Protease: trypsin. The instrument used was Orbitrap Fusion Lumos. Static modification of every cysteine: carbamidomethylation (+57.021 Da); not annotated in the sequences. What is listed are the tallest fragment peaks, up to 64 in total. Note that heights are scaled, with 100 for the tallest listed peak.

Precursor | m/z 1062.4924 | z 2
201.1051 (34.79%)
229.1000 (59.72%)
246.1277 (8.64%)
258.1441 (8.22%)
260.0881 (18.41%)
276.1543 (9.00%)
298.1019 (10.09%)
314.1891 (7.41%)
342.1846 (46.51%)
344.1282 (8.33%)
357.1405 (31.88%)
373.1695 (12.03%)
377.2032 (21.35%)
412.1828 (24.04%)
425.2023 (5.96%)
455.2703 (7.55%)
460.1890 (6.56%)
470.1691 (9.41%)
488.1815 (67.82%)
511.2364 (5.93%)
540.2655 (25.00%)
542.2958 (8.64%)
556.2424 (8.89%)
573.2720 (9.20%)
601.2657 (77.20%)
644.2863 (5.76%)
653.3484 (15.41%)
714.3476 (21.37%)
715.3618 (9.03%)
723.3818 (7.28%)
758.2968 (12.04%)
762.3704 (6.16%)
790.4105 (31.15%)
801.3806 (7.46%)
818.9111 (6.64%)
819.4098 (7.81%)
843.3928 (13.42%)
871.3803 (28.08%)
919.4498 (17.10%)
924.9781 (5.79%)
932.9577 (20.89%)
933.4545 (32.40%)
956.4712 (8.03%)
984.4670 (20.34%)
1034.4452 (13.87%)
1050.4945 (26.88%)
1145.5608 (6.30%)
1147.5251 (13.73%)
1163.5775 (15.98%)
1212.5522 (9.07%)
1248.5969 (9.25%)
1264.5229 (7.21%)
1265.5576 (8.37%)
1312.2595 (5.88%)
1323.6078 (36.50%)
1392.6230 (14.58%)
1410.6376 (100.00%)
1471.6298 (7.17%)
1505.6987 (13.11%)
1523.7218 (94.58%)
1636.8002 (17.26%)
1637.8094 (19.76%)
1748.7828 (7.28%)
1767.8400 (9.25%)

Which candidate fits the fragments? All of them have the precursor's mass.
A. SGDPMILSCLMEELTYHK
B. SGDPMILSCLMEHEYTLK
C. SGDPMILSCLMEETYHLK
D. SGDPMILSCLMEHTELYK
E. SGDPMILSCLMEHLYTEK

E fits best. Matched b and y ion counts: 18 for A, 20 for B, 18 for C, 20 for D and 23 for E.

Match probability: 99%
Ions assigned: 201.1051 (PM-CO internal), 229.1000 (PM internal), 258.1441 (y2-H2O), 260.0881 (b3), 276.1543 (y2), 342.1846 (PMI internal), 344.1282 (DPM internal), 357.1405 (b4), 377.2032 (y3), 455.2703 (PMIL internal), 460.1890 (a5), 470.1691 (b5-H2O), 488.1815 (b5), 511.2364 (LMEH internal), 540.2655 (y4), 573.2720 (a6), 601.2657 (b6), 653.3484 (y5), 714.3476 (b7), 762.3704 (y12 2+), 790.4105 (y6), 801.3806 (b8), 818.9111 (y13 2+), 819.4098 (y13 2+ iso1), 919.4498 (y7), 932.9577 (y15 2+), 933.4545 (y15 2+ iso1), 1050.4945 (y8), 1145.5608 (y9-H2O), 1163.5775 (y9), 1323.6078 (y10), 1392.6230 (y11-H2O), 1410.6376 (y11), 1471.6298 (b13), 1505.6987 (y12-H2O), 1523.7218 (y12), 1636.8002 (y13), 1637.8094 (y13 iso1), 1767.8400 (y14)